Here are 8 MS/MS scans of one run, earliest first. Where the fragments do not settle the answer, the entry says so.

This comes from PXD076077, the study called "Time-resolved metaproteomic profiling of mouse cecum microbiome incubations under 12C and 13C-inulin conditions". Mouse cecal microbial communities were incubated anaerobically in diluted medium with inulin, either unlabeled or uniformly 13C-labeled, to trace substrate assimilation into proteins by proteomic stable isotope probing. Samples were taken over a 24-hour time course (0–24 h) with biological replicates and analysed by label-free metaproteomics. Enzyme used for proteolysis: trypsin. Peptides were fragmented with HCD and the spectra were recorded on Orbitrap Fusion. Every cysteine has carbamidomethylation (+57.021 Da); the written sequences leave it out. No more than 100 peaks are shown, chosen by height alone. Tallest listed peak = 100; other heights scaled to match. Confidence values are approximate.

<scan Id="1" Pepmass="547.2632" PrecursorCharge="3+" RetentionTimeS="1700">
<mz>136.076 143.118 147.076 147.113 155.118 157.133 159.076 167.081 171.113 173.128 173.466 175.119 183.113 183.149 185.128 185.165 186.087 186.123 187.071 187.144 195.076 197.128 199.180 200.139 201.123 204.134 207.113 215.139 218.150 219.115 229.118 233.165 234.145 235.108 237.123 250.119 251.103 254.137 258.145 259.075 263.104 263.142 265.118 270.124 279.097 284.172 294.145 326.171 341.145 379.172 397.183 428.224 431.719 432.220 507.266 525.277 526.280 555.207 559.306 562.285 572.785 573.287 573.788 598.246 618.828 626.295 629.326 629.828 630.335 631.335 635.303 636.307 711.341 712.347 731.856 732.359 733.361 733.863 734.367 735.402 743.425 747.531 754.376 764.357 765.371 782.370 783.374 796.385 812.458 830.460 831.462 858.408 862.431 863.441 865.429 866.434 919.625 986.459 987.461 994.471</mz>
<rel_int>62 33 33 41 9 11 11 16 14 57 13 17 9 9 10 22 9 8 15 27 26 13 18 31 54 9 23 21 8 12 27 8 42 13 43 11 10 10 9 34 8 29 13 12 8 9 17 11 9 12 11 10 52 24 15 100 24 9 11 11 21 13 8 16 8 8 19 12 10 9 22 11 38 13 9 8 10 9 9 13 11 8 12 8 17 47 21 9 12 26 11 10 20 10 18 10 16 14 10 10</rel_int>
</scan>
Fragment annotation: none made
Sequence: no confident match
Neutral mass: 1638.768 Da

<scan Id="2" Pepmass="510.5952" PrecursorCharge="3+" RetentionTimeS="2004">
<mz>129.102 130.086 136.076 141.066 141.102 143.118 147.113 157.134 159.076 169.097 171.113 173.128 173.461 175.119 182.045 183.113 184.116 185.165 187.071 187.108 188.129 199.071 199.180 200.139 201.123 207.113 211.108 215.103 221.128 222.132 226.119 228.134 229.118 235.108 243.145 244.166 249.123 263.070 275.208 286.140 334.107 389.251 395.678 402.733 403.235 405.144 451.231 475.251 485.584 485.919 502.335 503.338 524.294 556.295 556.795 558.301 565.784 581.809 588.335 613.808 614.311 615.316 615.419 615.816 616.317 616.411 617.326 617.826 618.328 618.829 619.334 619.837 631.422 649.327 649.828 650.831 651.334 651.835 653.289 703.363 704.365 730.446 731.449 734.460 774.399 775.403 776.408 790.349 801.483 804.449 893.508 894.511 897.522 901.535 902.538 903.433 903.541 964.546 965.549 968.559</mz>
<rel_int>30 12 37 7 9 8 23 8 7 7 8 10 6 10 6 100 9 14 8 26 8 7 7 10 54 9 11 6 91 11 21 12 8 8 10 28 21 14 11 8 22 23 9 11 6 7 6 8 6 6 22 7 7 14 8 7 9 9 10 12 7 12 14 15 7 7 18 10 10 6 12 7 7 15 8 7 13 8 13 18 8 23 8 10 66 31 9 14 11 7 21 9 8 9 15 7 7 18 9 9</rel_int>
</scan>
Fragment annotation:
- y1 +R, 175.119
- y3 +FE, 451.231
- y3 2+, 226.119
- y5 +SD, 653.289
- y6 +H, 790.349
- y6 2+, 395.678
- y7 +I, 903.433
- y11 2+, 615.816
- y13 3+ +PQ, 485.919
- b2 +AP, 169.097
- a2, 141.102
- y11 2+ M+1, 616.317
Sequence: APQAAGKIHSDFER isolated at M+3
P(correct): 0.60
Other candidates: APQ[+0.9840]AAGKIHSDFER isolated at M+2 (confidence 0.05)
Neutral mass: 1528.764 Da (M+3 peak)

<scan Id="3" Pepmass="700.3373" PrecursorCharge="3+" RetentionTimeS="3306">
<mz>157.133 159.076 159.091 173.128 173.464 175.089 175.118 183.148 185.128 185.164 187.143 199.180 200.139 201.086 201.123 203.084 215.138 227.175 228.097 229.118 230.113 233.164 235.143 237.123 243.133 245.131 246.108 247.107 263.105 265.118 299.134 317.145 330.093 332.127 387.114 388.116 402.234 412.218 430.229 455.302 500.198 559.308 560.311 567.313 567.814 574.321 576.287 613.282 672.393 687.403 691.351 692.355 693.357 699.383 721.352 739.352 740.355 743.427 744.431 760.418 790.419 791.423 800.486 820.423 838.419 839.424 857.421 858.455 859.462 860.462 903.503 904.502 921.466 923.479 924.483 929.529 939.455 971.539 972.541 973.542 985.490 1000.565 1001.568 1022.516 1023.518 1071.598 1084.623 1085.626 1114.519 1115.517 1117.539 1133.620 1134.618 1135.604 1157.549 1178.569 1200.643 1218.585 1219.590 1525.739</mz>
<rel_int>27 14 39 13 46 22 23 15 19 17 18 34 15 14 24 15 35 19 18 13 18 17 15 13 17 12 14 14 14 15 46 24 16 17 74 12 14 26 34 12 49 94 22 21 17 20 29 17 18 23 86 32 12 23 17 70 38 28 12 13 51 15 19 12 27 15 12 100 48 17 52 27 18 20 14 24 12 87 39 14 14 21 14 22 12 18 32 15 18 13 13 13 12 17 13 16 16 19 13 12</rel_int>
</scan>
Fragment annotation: none made
Sequence: no reliable match
Neutral mass: 2097.990 Da

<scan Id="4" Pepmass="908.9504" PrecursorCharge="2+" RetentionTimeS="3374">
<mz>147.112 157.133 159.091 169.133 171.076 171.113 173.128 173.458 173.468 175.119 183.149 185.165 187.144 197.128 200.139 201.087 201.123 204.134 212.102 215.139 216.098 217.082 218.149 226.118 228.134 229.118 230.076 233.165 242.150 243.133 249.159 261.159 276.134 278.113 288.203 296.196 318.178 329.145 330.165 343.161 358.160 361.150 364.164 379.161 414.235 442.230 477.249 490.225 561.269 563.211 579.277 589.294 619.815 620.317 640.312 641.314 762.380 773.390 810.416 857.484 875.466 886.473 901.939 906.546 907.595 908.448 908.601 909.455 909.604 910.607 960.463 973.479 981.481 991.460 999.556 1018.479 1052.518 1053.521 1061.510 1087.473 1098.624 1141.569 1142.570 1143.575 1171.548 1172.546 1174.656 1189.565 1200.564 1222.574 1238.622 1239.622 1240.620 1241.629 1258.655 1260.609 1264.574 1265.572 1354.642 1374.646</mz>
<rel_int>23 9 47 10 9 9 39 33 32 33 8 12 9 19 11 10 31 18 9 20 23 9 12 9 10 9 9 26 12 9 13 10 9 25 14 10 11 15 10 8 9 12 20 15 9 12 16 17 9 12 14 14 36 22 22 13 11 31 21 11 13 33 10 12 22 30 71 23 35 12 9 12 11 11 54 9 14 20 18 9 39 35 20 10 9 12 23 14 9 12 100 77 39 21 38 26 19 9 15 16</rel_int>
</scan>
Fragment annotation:
- y1 +K, 147.112
- y2 +G, 204.134
- y3 +C, 364.164
- y4 +I, 477.249
- y5 +Y, 640.312
- y7 +GI, 810.416
- y8 +Y, 973.479
- y10 +PA, 1141.569
- y11 +P, 1238.622
- y11 2+, 619.815
- b2 +SL, 201.123
- b5 +YNT, 579.277
- b5-H2O, 561.269
- a2, 173.128
- int YNT-H2O, 361.150
- int YNT, 379.161
- y11 2+ M+1, 620.317
- y5 M+1, 641.314
- y10 M+1, 1142.570
- y10 M+2, 1143.575
- y11 M+1, 1239.622
- y11 M+2, 1240.620
- y11 M+3, 1241.629
Sequence: SLYNTPPAYGIYICGK
P(correct): 0.99
Bond coverage: 10 of 15 | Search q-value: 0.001 | Neutral mass: 1815.886 Da

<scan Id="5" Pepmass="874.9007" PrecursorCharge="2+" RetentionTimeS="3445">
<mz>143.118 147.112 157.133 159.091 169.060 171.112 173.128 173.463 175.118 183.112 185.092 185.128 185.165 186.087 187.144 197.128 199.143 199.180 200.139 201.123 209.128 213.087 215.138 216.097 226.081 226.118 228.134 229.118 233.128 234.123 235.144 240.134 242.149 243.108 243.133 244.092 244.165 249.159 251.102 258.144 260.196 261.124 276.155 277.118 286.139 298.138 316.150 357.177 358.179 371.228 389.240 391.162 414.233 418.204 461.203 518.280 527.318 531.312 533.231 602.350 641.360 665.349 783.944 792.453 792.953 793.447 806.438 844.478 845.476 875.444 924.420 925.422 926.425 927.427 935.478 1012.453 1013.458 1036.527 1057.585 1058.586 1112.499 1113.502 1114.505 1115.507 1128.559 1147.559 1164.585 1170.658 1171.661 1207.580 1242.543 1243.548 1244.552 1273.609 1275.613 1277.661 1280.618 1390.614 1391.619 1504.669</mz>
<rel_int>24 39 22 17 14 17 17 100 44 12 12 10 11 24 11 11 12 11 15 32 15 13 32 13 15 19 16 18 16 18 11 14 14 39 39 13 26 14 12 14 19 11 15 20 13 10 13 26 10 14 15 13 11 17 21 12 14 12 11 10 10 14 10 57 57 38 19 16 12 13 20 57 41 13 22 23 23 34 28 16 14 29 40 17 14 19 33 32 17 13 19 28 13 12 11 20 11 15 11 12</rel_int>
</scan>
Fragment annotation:
- y1 +K, 147.112
- y2 +L, 260.196
- y3 +E, 389.240
- y4 +E, 518.280
- y5 +F, 665.349
- b2 +GQ, 186.087
- b3 +G, 243.108
- y3-H2O, 371.228
- b2-NH3, 169.060
- b3-NH3, 226.081
Sequence: GQGMTTDDIYFEELK isolated at M+2
P(correct): 0.90
Bond coverage: 7 of 14 | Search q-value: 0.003 | Neutral mass: 1747.787 Da (M+2 peak)

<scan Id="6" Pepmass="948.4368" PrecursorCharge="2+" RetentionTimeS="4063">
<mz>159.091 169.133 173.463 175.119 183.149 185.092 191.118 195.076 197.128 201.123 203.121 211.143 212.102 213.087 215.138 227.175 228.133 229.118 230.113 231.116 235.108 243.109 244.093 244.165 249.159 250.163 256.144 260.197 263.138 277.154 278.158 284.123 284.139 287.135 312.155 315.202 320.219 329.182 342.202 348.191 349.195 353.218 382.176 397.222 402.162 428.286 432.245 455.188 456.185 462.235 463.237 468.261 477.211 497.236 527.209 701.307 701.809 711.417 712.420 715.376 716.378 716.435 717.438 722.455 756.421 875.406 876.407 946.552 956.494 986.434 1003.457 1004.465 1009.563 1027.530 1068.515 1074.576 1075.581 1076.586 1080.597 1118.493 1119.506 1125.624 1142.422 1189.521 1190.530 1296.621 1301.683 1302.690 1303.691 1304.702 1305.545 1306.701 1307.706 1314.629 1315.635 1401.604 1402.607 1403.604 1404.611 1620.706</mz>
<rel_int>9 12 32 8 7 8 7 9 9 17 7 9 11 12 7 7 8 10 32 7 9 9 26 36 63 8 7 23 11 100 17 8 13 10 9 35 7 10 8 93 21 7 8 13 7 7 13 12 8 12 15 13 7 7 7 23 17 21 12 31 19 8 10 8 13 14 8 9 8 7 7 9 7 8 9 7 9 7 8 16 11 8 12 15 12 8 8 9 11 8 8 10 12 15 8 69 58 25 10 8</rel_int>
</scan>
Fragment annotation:
- y2 +LK, 260.197
- y8, 1003.457
- y9 +N[+0.9840], 1118.493
- y10 +A, 1189.521
- y12 +PD, 1401.604
- y12 2+, 701.307
- b2 +IY, 277.154
- b3 +A, 348.191
- y8-NH3, 986.434
- a2, 249.159
- int PDA, 284.123
- int YAF, 382.176
- Imm-W, 159.091
- a2 M+1, 250.163
- b2 M+1, 278.158
- b3 M+1, 349.195
- y12 2+ M+1, 701.809
- y9 M+1, 1119.506
- y10 M+1, 1190.530
- y12 M+1, 1402.607
- y12 M+2, 1403.604
- y12 M+3, 1404.611
Sequence: IYAFPDAN[+0.9840]NCPWGELK
P(correct): 0.85
Other candidates: IYAFPDANN[+0.9840]CPWGELK (confidence 0.15)
Bond coverage: 7 of 15 | Neutral mass: 1894.859 Da

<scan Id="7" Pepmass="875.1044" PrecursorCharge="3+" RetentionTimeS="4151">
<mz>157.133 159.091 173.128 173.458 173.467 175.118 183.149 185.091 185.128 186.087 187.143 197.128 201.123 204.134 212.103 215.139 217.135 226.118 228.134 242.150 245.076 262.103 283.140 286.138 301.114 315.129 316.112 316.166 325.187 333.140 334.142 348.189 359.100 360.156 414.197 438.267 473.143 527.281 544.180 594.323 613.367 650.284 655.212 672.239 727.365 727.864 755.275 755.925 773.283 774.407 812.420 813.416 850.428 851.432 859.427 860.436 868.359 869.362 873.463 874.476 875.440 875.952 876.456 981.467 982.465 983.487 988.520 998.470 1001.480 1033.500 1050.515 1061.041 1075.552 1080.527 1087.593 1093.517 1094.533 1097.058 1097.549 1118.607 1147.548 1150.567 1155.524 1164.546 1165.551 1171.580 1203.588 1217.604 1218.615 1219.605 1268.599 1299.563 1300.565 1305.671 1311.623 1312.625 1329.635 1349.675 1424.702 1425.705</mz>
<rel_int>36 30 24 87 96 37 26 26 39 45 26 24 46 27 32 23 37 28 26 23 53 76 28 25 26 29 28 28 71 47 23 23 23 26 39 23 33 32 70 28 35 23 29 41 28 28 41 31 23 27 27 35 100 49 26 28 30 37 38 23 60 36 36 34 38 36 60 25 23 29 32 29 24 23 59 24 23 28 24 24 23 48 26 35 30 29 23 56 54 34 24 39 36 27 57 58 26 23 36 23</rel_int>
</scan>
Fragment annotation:
- y3 +SNK, 348.189
- y7, 774.407
- y8 +V, 873.463
- y9 +D, 988.520
- y11 +NT, 1203.588
- b3 +MID, 360.156
- b10-H2O, 998.470
- b13-H2O, 1329.635
- a2, 217.135
Sequence: MIDEGVQGVSFIAANTDVQALNSNK isolated at M+2
P(correct): 0.90
Bond coverage: 6 of 24 | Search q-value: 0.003 | Neutral mass: 2622.291 Da (M+2 peak)

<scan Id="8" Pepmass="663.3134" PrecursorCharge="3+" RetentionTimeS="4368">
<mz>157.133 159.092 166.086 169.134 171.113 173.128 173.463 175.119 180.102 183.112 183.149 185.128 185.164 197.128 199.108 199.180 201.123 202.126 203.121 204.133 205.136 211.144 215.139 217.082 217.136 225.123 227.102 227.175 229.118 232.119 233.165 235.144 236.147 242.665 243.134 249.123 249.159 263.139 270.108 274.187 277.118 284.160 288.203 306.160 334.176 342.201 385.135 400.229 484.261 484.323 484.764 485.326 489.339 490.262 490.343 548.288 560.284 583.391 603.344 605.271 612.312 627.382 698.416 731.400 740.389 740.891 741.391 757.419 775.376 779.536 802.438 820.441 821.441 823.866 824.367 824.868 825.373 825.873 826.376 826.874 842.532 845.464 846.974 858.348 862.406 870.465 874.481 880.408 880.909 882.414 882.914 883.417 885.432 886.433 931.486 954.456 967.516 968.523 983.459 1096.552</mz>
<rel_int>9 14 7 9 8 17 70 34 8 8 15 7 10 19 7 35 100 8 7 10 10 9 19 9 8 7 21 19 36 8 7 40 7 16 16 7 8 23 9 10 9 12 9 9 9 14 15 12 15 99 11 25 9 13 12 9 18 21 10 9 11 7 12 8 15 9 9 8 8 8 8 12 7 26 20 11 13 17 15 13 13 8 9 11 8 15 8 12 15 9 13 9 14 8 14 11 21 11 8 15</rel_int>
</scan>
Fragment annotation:
- y1 +R, 175.119
- y2 +I, 288.203
- y4 +PV, 484.323
- y4 2+, 242.665
- y5 +V, 583.391
- y6 +D, 698.416
- y8 +GD, 870.465
- y9 +P, 967.516
- y9 2+, 484.261
- y14 2+, 823.866
- y15 2+ +L, 880.408
- b2 +DL, 229.118
- b3 +L, 342.201
- b7, 858.348
- a2, 201.123
- int PGD, 270.108
- int PGDD, 385.135
- a2 M+1, 202.126
- y9 2+ M+1, 484.764
- y4 M+1, 485.326
- y14 2+ M+1, 824.367
- y14 2+ M+2, 824.868
- y14 2+ M+3, 825.373
- y15 2+ M+1, 880.909
- y9 M+1, 968.523
Sequence: DLLSEYDYPGDDVPVIR + a sodium ion in place of a proton (+21.982 Da) (site open)
P(correct): 0.90
Neutral mass: 1986.918 Da